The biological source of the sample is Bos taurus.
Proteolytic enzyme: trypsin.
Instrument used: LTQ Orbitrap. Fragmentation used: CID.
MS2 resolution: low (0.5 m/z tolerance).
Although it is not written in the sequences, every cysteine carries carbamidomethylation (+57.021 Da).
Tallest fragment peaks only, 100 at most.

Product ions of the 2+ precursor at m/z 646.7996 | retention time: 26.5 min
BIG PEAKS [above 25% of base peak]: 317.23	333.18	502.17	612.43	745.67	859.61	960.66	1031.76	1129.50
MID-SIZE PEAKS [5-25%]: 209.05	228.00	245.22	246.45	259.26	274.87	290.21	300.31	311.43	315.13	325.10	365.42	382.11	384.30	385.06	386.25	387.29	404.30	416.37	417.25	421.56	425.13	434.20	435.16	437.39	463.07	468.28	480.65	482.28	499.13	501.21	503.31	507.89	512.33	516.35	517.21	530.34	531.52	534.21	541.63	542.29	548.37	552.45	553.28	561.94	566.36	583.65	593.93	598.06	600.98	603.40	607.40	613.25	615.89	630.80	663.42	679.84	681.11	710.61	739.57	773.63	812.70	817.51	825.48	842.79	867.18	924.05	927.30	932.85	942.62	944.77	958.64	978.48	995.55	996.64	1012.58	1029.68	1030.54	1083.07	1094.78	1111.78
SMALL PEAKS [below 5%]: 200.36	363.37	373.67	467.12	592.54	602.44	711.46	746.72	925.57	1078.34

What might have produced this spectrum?
CTATNDQGQAVK
Confidence in the match: near certain, 99%

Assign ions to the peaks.
1031.76 y10 | 859.61 y8 | 960.66 y9 | 745.67 y7 | 1129.50 b11-NH3 | 333.18 b3 | 317.23 y3 | 958.64 b9-H2O | 315.13 b3-H2O | 416.37 b4-H2O | 1030.54 b10-NH3 | 663.42 b6 | 531.52 b5-NH3 | 530.34 b5-H2O | 942.62 y9-H2O | 246.45 y2 | 1029.68 b10-H2O | 300.31 y3-NH3 | 548.37 b5 | 434.20 b4 | 746.72 y7 M+1